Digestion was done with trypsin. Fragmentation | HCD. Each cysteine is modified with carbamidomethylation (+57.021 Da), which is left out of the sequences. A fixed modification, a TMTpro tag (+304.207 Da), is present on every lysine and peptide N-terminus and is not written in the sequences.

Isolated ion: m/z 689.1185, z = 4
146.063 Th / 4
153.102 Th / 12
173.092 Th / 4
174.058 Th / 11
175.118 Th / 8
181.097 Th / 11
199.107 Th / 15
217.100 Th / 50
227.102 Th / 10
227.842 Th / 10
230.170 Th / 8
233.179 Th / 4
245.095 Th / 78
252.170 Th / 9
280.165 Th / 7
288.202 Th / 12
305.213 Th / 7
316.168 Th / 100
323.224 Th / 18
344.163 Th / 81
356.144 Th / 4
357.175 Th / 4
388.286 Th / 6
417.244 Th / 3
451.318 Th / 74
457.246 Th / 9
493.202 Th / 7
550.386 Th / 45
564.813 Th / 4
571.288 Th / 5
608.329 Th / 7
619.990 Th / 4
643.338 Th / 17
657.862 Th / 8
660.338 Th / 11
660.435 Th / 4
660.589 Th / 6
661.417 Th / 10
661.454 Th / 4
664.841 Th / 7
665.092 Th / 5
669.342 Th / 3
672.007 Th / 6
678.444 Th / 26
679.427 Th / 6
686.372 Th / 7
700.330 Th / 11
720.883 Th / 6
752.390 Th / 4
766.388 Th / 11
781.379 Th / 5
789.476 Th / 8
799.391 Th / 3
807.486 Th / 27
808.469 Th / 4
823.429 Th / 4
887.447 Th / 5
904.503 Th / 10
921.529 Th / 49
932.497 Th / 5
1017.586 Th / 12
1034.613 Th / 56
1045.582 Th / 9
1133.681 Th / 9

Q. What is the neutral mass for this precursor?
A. (m/z − 1.00728) × 4 = 2752.445 Da.

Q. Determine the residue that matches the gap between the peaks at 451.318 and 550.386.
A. The spacing of 99.068 matches valine (V), whose residue mass is 99.068.

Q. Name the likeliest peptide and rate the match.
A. {"KM[+15.9949]EDSVGCLETAEEVK": "99%"}

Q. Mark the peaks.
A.
305.213: whole tag
451.318: y1
550.386: y2
564.813: b4^2
608.329: b5^2
657.862: b6^2
661.417: y3-H2O
679.427: y3
686.372: b7^2
766.388: b8^2
808.469: y4
887.447: b10^2

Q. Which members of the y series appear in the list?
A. y1, y2, y3 and y4.

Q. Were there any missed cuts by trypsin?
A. 1 missed: after K1.

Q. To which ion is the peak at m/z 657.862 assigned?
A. It is b6^2 at m/z 657.862: the first 6 residues (KMEDSV), charge 2+.

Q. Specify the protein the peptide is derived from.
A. Myosin-9 (MYH9, P35579), residues 1372 to 1387.